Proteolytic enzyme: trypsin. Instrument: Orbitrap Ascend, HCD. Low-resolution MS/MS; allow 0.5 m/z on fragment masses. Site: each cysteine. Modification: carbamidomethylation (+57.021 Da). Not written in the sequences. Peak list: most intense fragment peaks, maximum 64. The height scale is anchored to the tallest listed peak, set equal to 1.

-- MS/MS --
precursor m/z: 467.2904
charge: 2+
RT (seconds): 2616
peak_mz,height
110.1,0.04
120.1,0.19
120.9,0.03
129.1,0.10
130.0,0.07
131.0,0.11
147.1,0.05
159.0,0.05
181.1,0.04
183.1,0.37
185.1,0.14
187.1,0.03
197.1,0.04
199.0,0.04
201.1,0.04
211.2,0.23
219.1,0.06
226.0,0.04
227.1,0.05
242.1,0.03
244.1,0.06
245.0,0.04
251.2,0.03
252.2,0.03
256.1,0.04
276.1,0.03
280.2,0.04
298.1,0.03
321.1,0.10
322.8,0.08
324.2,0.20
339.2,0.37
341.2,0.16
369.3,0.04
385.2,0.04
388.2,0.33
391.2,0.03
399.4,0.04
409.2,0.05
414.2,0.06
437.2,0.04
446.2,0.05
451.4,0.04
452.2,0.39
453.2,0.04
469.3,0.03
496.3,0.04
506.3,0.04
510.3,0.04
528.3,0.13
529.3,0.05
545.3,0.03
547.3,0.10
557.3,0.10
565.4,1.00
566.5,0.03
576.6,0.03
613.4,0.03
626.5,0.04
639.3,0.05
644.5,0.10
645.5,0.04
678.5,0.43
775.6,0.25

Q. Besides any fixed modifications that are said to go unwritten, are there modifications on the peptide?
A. Yes, the peptide is modified: a heavy SILAC label on R9.

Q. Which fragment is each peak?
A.
131.0 a2
159.0 b2
185.1 y1
242.1 y2
256.1 b3
321.1 y3-H2O
339.2 y3
341.2 a4
369.3 b4
388.2 y7²⁺
452.2 y4
453.2 y4 13C
547.3 y5-H2O
565.4 y5
566.5 y5 13C
678.5 y6
775.6 y7

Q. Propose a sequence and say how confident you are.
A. SAPLLLPGR[+10.0083] [confident]

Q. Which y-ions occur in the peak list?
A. y1, y2, y3, y4, y5, y6 and y7.

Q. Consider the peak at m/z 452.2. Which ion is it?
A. The ion y4 accounts for m/z 452.2: the last 4 residues (LPGR), charge 1+.

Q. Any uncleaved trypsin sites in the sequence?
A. None.